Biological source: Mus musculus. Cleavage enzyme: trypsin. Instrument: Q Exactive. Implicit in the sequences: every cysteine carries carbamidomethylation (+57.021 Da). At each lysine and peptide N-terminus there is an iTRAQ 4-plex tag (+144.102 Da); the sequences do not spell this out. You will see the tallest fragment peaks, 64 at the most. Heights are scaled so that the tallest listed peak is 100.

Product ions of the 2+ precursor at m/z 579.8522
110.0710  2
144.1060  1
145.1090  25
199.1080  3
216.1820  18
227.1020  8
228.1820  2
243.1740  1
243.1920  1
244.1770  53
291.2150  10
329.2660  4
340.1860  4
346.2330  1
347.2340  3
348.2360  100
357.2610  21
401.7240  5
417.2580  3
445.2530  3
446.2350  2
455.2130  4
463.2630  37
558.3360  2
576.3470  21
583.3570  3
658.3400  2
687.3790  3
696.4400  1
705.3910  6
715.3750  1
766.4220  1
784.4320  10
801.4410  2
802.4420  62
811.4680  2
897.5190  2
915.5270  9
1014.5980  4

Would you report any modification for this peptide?
Yes, it is modified: deamidation on N6.

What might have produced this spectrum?
- VIPELN[Deamidated]GK (confidence 99%)

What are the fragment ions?
291.22 y1, 348.24 y2, 463.26 y3, 576.35 y4, 705.39 y5, 802.44 y6, 401.72 y6++, 915.53 y7, 244.18 b1, 357.26 b2, 583.36 b4, 696.44 b5, 811.47 b6, 445.25 y3-H2O, 446.24 y3-NH3, 558.34 y4-H2O, 687.38 y5-H2O, 784.43 y6-H2O, 897.52 y7-H2O, 216.18 a1, 329.27 a2, 199.11 internal PE-CO, 227.10 internal PE, 340.19 internal IPE, 455.21 internal PELN[Deamidated], 145.11 cleaved tag

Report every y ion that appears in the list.
y1, y2, y3, y4, y5, y6 and y7.